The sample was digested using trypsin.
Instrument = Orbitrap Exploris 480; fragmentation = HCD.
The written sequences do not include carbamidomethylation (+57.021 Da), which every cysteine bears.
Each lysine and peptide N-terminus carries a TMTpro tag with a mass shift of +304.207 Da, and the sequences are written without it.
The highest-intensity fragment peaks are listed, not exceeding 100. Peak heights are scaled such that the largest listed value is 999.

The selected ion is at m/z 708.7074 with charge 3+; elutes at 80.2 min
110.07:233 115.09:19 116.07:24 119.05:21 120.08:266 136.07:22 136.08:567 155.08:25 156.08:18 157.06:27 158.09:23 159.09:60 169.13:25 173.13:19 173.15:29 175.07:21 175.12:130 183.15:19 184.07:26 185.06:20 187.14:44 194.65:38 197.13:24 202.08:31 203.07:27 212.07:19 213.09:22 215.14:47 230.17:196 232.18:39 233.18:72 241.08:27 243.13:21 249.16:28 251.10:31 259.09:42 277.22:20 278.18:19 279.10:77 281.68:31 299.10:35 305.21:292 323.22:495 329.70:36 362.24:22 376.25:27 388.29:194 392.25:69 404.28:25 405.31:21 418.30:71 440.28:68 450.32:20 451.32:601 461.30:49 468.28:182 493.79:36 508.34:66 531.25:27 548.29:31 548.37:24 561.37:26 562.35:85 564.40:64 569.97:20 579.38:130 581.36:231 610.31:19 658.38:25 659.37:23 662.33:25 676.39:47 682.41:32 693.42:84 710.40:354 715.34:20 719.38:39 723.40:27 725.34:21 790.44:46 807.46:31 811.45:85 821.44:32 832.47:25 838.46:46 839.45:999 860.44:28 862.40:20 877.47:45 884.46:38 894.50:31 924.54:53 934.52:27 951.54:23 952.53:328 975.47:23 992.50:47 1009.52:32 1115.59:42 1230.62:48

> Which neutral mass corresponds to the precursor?
The neutral mass is 2123.100 Da, from (m/z − 1.00728) × 3.

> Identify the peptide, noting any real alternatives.
#1 YLQ(+0.98)EIYN(+0.98)SNNQK	99%

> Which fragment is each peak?
136.08 imm. Y
175.07 N(+0.98)S-28 internal
184.07 SN-18 internal
185.06 N(+0.98)S-18 internal
202.08 SN internal
203.07 N(+0.98)S internal
215.14 LQ(+0.98)-28 internal
241.08 Q(+0.98)E-18 internal
243.13 LQ(+0.98) internal
251.10 YN(+0.98)-28 internal
259.09 Q(+0.98)E internal
279.10 YN(+0.98) internal
281.68 y2-17^2+
305.21 tag ion
440.28 a1
451.32 y1
468.28 b1
561.37 y2-18
562.35 y2-17
579.38 y2
581.36 b2
676.39 y3-17
682.41 a3
693.42 y3
710.40 b3
790.44 y4-17
807.46 y4
811.45 a4
821.44 b4-18
839.45 b4
877.47 y5-17
894.50 y5
924.54 a5
934.52 b5-18
952.53 b5
992.50 y6-17
1009.52 y6
1115.59 b6
1230.62 b7

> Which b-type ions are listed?
b1, b2, b3, b4, b5, b6 and b7.

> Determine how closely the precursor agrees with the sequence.
We calculate m/z 708.7083, so the error is -1.3 ppm.

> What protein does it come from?
Fibrinogen gamma chain (FGG, P02679), residues 135 to 146.

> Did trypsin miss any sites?
Zero missed sites.